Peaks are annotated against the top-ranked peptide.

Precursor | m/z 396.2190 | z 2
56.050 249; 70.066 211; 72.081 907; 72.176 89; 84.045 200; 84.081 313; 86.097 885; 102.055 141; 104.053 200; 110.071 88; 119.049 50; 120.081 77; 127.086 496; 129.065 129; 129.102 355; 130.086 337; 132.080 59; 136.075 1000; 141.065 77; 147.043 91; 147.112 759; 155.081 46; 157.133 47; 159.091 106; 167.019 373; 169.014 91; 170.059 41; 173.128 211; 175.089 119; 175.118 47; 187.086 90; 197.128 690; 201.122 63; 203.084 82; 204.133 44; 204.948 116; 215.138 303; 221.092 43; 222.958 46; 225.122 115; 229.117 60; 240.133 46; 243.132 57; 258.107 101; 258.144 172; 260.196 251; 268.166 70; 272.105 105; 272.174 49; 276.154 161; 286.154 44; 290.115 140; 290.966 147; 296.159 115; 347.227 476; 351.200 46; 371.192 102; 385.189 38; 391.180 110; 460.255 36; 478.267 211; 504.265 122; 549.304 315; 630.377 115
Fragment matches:
| m/z | ion |
|---|---|
| 147.112 | y1 +K |
| 260.196 | y2 +I |
| 347.227 | y3 +S |
| 478.267 | y4 +M |
| 549.304 | y5 +A |
| 243.132 | b2 +EL |
| 129.102 | y1-H2O |
| 130.086 | y1-NH3 |
| 460.255 | y4-H2O |
| 225.122 | b2-H2O |
| 296.159 | b3-H2O |
| 102.055 | a1 |
| 215.138 | a2 |
| 272.105 | internal-AMS-H2O |
| 290.115 | internal-AMS |
| 84.045 | immonium E-H2O |
| 84.081 | immonium K-NH3 |
| 86.097 | immonium L/I |
| 104.053 | immonium M |
Interpretation: ELAMSIK
Posterior probability: 99%
Close rivals: n/a
Precursor mass error: -3.1 ppm
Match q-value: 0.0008
Species: Nitrospira moscoviensis
Order not shown by the fragments: E1-L2

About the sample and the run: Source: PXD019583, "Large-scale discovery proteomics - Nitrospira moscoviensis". Biological source: Nitrospira moscoviensis. Proteins were cut into peptides with trypsin. Instrument | Q Exactive.